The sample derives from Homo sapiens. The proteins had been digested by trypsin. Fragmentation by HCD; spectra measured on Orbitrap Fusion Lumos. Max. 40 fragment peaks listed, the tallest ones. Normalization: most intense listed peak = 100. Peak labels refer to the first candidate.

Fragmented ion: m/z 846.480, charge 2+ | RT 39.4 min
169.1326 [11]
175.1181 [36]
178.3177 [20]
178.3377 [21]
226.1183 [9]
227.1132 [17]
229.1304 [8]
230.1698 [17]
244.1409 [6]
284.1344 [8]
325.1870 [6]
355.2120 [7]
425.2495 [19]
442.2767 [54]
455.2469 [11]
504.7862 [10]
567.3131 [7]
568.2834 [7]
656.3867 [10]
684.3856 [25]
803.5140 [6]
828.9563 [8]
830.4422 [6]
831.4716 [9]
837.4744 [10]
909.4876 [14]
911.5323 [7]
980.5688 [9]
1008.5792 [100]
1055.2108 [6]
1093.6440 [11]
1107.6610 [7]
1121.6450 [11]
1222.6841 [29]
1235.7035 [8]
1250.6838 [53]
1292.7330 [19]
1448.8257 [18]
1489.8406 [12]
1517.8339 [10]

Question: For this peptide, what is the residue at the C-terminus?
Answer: Arginine (R)

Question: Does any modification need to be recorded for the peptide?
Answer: No, none.

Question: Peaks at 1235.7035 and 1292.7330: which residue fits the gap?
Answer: The gap amounts to 57.0295; the matching residue is glycine (G) at residue mass 57.0215.

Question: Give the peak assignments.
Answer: 175.1181: y1, 442.2767: y4, 911.5323: y9, 1008.5792: y10, 1107.6610: y11, 1235.7035: y13, 1292.7330: y14, 1448.8257: y16, 244.1409: b2, 684.3856: b8, 909.4876: b11, 455.2469: b11²⁺, 504.7862: b12²⁺, 1121.6450: b13, 1250.6838: b14, 1517.8339: b17, 229.1304: y2-NH3, 425.2495: y4-NH3, 227.1132: b2-NH3, 284.1344: b3-NH3, 568.2834: b7-NH3, 656.3867: a8, 1093.6440: a13, 1222.6841: a14, 1489.8406: a17, 837.4744: precursor-H2O²⁺, 226.1183: PGA internal, 325.1870: GAVP internal, 567.3131: PGAVLE internal

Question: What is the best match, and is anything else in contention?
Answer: SRGVGGAVPGAVLEPVAR
Confidence: 99%

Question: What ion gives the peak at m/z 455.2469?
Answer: The signal at m/z 455.2469 is annotated b11²⁺: the first 11 residues (SRGVGGAVPGA), charge 2+.

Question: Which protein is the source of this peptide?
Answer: Plakophilin-3 (PKP3, Q9Y446), residues 260 to 277.